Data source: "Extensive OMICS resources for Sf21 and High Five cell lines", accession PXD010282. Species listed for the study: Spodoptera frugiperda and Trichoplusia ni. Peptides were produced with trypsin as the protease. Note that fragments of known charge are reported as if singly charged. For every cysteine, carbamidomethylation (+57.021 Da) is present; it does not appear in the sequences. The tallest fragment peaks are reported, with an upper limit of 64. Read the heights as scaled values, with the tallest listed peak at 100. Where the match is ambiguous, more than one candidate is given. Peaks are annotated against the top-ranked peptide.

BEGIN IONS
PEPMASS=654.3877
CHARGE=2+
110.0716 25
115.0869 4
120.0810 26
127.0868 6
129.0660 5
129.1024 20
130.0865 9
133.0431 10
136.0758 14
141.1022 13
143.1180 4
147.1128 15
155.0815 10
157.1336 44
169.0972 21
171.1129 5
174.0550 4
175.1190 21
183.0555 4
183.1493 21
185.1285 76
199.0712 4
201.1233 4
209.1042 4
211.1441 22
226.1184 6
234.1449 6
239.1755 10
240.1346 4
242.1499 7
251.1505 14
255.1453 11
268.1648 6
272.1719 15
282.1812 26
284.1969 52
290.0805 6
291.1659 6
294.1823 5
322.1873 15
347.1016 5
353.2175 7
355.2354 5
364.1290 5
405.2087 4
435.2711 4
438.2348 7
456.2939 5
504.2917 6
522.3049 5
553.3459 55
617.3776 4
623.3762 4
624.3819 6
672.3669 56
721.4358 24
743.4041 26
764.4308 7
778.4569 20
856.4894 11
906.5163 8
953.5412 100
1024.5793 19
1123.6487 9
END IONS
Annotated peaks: y1 +R 175.1190 | y3 +TE 405.2087 | y6 +PAV 672.3669 | y7 +A 743.4041 | y8 +L 856.4894 | y9 +P 953.5412 | y10 +A 1024.5793 | y11 +V 1123.6487 | b2 +AI 185.1285 | b3 +V 284.1969 | b4 +A 355.2354 | a2 157.1336 | internal-AP-28 141.1022 | internal-VA-28 143.1180 | internal-AP 169.0972 | internal-VA 171.1129 | internal-PL-28 183.1493 | internal-VT 201.1233 | internal-PL 211.1441 | internal-APA 240.1346 | internal-VAP 268.1648 | internal-APL 282.1812 | internal-APLA 353.2175
Possible sequences:
- AIVAPLAPAVTER [99%]
PTMs: none; Chemical formula: C59H102N16O17; Theoretical neutral mass: 1306.7609 Da; Error: -0.0 ppm; Explained intensity: 56%; Cleavages seen: 8 of 12; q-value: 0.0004; Residues the ladder does not order: A1-I2, P8-V10, T11-E12